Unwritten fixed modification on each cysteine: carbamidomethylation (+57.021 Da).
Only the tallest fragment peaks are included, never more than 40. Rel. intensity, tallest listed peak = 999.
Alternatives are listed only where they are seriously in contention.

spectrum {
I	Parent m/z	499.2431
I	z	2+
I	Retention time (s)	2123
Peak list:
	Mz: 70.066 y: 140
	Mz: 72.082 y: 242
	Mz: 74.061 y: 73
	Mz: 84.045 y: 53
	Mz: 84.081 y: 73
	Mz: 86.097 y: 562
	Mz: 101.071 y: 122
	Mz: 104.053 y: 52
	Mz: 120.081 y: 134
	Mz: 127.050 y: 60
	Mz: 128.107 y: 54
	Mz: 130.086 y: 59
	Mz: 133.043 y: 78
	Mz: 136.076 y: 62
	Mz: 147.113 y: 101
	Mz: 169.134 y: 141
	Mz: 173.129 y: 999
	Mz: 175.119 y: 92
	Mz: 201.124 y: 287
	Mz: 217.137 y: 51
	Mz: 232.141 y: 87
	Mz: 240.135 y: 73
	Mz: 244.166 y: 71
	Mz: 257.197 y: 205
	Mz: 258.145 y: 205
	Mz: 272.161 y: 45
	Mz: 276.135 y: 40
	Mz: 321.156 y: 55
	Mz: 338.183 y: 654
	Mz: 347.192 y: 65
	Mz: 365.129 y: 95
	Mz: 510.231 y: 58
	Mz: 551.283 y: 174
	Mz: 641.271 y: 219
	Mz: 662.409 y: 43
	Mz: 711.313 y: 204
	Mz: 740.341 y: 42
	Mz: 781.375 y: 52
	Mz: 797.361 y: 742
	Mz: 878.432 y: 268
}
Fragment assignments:
y1 175.119
y2 338.183
y4 510.231
y5 641.271
y6 740.341
y7 797.361
b2 201.124
b3 258.145
y2-NH3 321.156
b3-H2O 240.135
a1 74.061
a2 173.129
immonium V 72.082
immonium M 104.053
immonium Y 136.076
Interpretation: TVGVMGDYR (firm, 99%)
Theoretical neutral mass: 996.4699 Da
Mass error: +1.8 ppm
Explained intensity: 56%
Bond coverage: 6 of 8
Residues the ladder does not order: T1-V2, G6-D7

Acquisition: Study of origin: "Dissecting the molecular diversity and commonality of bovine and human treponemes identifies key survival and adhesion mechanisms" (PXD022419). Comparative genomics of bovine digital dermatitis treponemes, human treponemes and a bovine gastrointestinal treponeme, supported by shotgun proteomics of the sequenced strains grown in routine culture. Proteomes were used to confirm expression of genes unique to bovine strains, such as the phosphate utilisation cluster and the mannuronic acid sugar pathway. Recorded for this sample: organism: Treponema phagedenis; material: cell pellet. The protein sample was treated with trypsin for digestion. Instrument | Q Exactive.